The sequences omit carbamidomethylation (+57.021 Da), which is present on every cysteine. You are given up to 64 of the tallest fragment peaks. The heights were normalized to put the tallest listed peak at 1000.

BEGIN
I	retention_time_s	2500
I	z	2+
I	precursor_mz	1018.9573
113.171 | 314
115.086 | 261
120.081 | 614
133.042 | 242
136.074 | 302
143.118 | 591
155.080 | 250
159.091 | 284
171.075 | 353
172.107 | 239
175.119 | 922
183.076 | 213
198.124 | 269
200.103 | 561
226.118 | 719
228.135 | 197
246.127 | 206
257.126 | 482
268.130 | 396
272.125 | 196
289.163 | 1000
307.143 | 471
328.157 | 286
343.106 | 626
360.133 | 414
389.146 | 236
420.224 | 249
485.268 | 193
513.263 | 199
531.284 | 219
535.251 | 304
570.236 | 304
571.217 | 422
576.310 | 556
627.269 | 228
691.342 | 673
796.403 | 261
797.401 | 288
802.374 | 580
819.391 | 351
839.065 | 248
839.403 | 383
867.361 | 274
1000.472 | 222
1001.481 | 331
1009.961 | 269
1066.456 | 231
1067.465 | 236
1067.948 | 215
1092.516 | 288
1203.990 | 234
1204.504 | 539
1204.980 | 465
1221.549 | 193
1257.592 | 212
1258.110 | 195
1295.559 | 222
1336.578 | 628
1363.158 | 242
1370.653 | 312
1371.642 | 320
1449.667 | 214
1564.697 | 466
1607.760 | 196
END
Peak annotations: {"y2 +CK": 307.143, "y3 +L": 420.224, "y5 +GV": 576.310, "y6 +N[Deamidated]": 691.342, "y7 +Q": 819.391, "y9 +CI": 1092.516, "y10 +E": 1221.549, "y11 +D": 1336.578, "y12 +I": 1449.667, "y13 +D": 1564.697, "y14^2 +I": 839.403, "b2 +QA": 200.103, "b3 +C": 360.133, "y7-NH3": 802.374, "b2-NH3": 183.076, "b3-NH3": 343.106, "b5-H2O": 570.236, "b5-NH3": 571.217, "a2": 172.107, "prec-H2O^2": 1009.961, "internal N[Deamidated]GV": 272.125, "internal CID": 389.146, "Imm-C(cam)": 133.042}
Best hit: QACIDIDECIQN[Deamidated]GVLCK (prob. 0.99)
PTMs: deamidation on N12 | Formula: C82H137N23O31S3 | Theoretical neutral mass: 2035.9013 Da | Bond coverage: 12 of 16 | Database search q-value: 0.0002 | Taxon: Bos taurus | Measured neutral mass: 2035.900 Da | Order not shown by the fragments: Q1-A2, C9-I10, G13-V14, C16-K17

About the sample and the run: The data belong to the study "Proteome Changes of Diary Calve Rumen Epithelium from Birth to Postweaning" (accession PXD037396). This one is from Bos taurus. Recorded for this sample: strain: Holstein; material: rumen epithelium. Proteins were subjected to digestion with trypsin. Which instrument and fragmentation? Q Exactive HF and HCD.